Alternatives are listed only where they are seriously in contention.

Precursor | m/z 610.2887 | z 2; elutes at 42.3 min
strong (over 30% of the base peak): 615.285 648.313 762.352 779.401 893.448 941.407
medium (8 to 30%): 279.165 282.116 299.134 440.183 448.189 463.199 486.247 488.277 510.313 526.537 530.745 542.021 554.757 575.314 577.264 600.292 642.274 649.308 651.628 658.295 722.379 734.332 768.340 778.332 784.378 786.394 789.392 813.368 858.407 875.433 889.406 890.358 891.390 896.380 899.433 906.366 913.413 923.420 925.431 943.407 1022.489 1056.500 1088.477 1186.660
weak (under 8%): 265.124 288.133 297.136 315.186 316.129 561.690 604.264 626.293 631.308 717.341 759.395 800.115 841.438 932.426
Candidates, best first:
  YYNGKWEFL - 0.99
Calculated mass: 1218.5710 Da
Mass error: -6.6 ppm
Bond coverage: 7 of 8
Observed mass: 1218.563 Da
Marked peaks:
- y2, 279.165
- a2, 299.134
- WEF internal, 463.199
- NGKW internal, 486.247
- b5, 626.293
- y5, 722.379
- y6, 779.401
- y7-H2O, 875.433
- y7, 893.448
- a7, 913.413
- b7, 941.407
- y8, 1056.500
- b8, 1088.477

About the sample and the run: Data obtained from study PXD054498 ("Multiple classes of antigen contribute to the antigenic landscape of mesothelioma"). This one is from Homo sapiens. The spectra come from peptides that were not subjected to protease digestion. Tandem mass spectra were obtained on Bruker Daltonics timsTOF series.